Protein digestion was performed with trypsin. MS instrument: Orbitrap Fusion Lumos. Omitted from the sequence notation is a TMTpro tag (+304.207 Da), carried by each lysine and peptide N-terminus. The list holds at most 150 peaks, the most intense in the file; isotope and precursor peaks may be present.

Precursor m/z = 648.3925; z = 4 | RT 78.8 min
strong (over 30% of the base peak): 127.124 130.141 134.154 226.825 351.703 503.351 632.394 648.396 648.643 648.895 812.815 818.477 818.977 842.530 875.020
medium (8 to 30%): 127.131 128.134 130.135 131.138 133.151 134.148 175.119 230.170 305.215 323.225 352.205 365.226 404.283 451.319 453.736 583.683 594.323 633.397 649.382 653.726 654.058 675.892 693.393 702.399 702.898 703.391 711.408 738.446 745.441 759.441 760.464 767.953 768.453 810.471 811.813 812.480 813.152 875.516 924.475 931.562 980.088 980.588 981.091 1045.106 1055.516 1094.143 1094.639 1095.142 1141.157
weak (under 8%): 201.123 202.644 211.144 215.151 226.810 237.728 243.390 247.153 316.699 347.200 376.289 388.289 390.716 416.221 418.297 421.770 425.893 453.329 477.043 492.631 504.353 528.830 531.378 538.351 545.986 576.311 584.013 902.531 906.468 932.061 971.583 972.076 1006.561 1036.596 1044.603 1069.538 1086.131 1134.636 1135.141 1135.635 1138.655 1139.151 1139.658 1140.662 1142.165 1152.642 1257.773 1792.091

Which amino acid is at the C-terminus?
Arginine, symbol R.

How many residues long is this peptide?
The peptide has 18 residues.

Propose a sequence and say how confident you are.
VVEPLITLAKTDSVANRR (0.99)

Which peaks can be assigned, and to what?
y1 = 175.119; y6 = 702.399; y6^2+ = 351.703; y9^2+ = 675.892; y10^2+ = 711.408; y11^2+ = 767.953; y12^2+ = 818.477; y12^3+ = 545.986; y13^2+ = 875.020; y13^3+ = 583.683; y14^2+ = 931.562; y15^2+ = 980.088; y15^3+ = 653.726; y16^2+ = 1044.603; y17^2+ = 1094.143; b1 = 404.283; b2 = 503.351; b3 = 632.394; b5 = 842.530; y11-NH3^2+ = 759.441; y15-NH3^2+ = 971.583; a1 = 376.289; precursor^4+ = 648.396; PL internal = 211.144; KTD internal = 649.382; whole tag = 305.215; reporter = 127.124; reporter = 127.131; reporter = 128.134; reporter = 130.135; reporter = 130.141; reporter = 131.138; reporter = 133.151; reporter = 134.148; reporter = 134.154; y6^2+ isotope = 352.205; b2 isotope = 504.353; y13^3+ isotope = 584.013; b3 isotope = 633.397; precursor^4+ isotope = 648.643; precursor^4+ 2nd isotope = 648.895; y15^3+ isotope = 654.058; y11^2+ isotope = 768.453; y12^2+ isotope = 818.977; y13^2+ isotope = 875.516; y14^2+ isotope = 932.061; y15-NH3^2+ isotope = 972.076; y15^2+ isotope = 980.588; y15^2+ 2nd isotope = 981.091; y16^2+ isotope = 1045.106; y17^2+ isotope = 1094.639; y17^2+ 2nd isotope = 1095.142

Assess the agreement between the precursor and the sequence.
That is an error of -2.1 ppm, since the calculated m/z is 648.3939.

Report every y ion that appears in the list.
y1, y6, y9, y10, y11, y12, y13, y14, y15, y16 and y17.

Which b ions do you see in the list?
b1, b2, b3 and b5.

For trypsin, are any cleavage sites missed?
Missed sites: 2, after K10 and R17.